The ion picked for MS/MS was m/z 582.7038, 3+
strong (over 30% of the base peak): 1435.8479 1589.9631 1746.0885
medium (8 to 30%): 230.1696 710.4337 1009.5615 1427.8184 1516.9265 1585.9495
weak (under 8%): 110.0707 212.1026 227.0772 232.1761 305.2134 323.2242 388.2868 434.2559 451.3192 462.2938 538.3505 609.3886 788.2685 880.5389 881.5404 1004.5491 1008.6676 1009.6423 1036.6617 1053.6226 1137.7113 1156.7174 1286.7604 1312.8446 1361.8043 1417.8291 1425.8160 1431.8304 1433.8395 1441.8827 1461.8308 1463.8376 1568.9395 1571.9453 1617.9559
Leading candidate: [+304.2071]-EK[+304.2071]GLTASK[+304.2071] (high, 90%)
Modifications: a TMTpro tag on the N-terminus, a TMTpro tag on K2 and a TMTpro tag on K8
Formula: C59[13C]21H139N13[15N]6O22
Calculated monoisotopic mass: 1745.0869 Da
Matched intensity: 23%
Bonds covered: 7 of 7
Order not shown by the fragments: none
Identified fragments: 305.2134 [intact tag] | 434.2559 [b1+] | 451.3192 [y1+] | 462.2938 [b3++] | 538.3505 [y2+] | 609.3886 [y3+] | 710.4337 [y4+] | 880.5389 [y6+] | 1008.6676 [a4+] | 1036.6617 [b4+] | 1137.7113 [b5+] | 1312.8446 [y7+] | 1746.0885 [precursor+]

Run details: Digestion was done with trypsin. The instrument used was Orbitrap Exploris 480. These are deconvoluted peaks, so an ion of higher charge, the precursor included, can appear at its 1+ m/z.